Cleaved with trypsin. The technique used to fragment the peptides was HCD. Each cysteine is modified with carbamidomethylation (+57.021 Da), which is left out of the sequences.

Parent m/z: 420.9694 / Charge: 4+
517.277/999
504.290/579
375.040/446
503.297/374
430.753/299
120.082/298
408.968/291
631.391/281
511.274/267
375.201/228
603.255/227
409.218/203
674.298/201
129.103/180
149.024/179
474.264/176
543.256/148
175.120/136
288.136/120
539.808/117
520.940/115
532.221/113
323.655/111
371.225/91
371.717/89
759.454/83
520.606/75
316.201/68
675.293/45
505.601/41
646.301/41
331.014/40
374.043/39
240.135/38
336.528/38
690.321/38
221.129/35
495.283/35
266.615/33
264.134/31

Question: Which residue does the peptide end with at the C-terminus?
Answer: R, arginine.

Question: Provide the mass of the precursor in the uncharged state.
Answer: The expression (m/z − 1.00728) × 4 evaluates to 1679.848 Da.

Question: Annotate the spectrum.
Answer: 175.120 [y1 +R]; 375.201 [y3 +AE]; 503.297 [y4 +K]; 631.391 [y5 +K]; 316.201 [y5^2]; 759.454 [y6 +Q]; 430.753 [y7^2 +T]; 504.290 [y8^2 +F]; 336.528 [y8^3]; 539.808 [y9^2 +A]; 474.264 [y12^3 +RDA]; 517.277 [y13^3 +E]; 532.221 [b4]; 266.615 [b4^2]; 603.255 [b5 +A]; 674.298 [b6 +A]; 371.225 [y6-18^2]; 371.717 [y6-17^2]; 495.283 [y8-18^2]; 646.301 [a6]; 120.082 [imm(F)]

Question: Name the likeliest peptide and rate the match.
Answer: MERDAAFTQKKAER (confidence 0.99)

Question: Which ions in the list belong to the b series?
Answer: b4, b5 and b6.

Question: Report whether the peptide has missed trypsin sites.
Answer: Yes, 3: after R3, K10 and K11.

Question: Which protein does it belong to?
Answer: Complexin-4 (CPLX4, Q7Z7G2), residues 57 to 70.

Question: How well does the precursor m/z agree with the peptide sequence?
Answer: Calculation gives m/z 420.9676, hence an error of +4.2 ppm.